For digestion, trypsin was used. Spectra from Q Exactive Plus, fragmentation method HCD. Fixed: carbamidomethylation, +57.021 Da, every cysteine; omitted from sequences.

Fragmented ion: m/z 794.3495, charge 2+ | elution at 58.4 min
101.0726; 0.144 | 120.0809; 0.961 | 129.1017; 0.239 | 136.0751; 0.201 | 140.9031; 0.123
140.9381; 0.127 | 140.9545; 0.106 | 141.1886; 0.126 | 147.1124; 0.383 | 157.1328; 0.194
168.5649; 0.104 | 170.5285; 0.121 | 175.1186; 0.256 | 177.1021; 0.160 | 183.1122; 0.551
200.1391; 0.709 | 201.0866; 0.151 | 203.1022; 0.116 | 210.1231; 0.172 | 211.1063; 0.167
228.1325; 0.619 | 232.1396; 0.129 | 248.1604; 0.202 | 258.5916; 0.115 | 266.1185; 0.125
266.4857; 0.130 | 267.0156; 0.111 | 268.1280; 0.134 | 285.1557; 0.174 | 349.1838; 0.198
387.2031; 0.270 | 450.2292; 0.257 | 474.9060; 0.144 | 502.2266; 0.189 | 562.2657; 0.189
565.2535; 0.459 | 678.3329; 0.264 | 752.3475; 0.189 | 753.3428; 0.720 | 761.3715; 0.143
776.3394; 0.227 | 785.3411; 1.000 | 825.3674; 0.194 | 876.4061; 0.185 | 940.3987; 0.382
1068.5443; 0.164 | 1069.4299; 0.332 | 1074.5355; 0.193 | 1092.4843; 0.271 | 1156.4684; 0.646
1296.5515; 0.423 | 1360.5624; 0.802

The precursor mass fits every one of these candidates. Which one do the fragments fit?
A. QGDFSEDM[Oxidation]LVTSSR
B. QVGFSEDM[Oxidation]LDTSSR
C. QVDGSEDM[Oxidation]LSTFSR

Final answer: B, QVGFSEDM[Oxidation]LDTSSR. Per candidate, the matched b and y ions number 3 for A, 12 for B and 3 for C.

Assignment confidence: high
Assignments: 101.0726 [a1]; 120.0809 [imm F]; 175.1186 [y1]; 200.1391 [a2]; 210.1231 [b2-18]; 211.1063 [b2-17]; 228.1325 [b2]; 268.1280 [b3-17]; 285.1557 [b3]; 349.1838 [y3]; 450.2292 [y4]; 502.2266 [b5-17]; 565.2535 [y5]; 678.3329 [y6]; 761.3715 [y7-64]; 785.3411 [p-18(2+)]; 825.3674 [y7]; 876.4061 [y8-64]; 940.3987 [y8]; 1069.4299 [y9]; 1156.4684 [y10]; 1360.5624 [y12]